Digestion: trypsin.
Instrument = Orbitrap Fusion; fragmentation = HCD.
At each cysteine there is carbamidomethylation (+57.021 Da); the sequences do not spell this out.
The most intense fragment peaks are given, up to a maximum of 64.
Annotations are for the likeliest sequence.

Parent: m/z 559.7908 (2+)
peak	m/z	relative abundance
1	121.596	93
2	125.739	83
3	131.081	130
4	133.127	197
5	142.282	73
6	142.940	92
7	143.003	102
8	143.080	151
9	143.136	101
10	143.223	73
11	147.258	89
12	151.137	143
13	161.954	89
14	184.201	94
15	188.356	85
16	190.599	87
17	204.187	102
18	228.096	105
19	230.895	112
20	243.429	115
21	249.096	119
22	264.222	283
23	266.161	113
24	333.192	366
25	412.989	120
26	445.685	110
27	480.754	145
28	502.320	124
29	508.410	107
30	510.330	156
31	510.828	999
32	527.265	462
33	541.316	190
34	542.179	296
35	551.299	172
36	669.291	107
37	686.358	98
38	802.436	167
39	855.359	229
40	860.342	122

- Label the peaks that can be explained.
  131.081	a2
133.127	y1-H2O
151.137	y1
228.096	b3-H2O
264.222	y2
480.754	y9++
669.291	b7
802.436	y7
855.359	b9

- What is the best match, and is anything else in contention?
  SASASHQADIK[Label:2H(4)] - confident, 99%

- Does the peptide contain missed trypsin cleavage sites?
  The peptide contains none.

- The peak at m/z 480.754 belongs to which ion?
  m/z 480.754 = y9++; the last 9 residues (SASHQADIK), charge 2+.

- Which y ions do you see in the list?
  y1, y2, y7 and y9.

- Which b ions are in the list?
  b7 and b9.